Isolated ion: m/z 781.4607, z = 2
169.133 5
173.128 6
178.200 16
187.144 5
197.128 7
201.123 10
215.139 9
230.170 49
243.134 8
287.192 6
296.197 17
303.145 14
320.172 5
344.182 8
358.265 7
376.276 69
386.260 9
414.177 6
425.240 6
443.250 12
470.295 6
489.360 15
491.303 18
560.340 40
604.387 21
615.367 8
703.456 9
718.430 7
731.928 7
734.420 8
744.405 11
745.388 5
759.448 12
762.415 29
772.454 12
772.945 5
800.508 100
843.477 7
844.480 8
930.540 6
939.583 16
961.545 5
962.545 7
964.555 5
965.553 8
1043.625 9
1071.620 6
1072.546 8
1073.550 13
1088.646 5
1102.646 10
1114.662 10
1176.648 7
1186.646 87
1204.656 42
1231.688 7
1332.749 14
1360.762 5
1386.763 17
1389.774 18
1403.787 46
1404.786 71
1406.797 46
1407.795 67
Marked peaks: internal PV-CO = 169.133; a2+ = 173.128; internal TL-CO = 187.144; internal PV = 197.128; b2+ = 201.123; internal TL = 215.139; tag ion = 230.170; internal LE = 243.134; b3-H2O+ = 296.197; internal YR = 320.172; internal TLE = 344.182; y1-H2O+ = 358.265; y1+ = 376.276; b4-H2O+ = 425.240; b4+ = 443.250; y6-NH3++ = 470.295; y2+ = 491.303; y7++ = 560.340; y3+ = 604.387; y4+ = 703.456; y10++ = 731.928; a6+ = 734.420; b6-H2O+ = 744.405; b6-NH3+ = 745.388; b6+ = 762.415; parent-H2O++ = 772.454; parent-NH3++ = 772.945; y5+ = 800.508; y6-NH3+ = 939.583; a9+ = 1043.625; b9+ = 1071.620; y7-NH3+ = 1102.646; b10+ = 1186.646; y8-NH3+ = 1231.688
Proposed peptide: VTLEYRPVIDK(+229.16)
Posterior probability: 0.99
Chemical formula: C69[13C]4H121N16[15N]O20
Monoisotopic mass: 1560.9078 Da
Precursor mass error: -0.6 ppm
Share of listed intensity explained: 55%
From protein: Succinate dehydrogenase [ubiquinone] flavoprotein subunit, mitochondrial (Sdha, Q8K2B3)
Stretches of unproven order: L3-E4, Y5-R6

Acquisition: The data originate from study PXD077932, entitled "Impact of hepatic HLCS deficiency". The sample comes from Mus musculus. The sample: run type: fraction series; material: liver; genotype: Hlcs floxed; time: 24 h fasted; tmt mix: eGFP-injected control and iCre-injected Hlcs liver knockout; fraction: 13. Enzymatic digestion was performed using trypsin. Instrument: Orbitrap Fusion Lumos (fragmentation by HCD).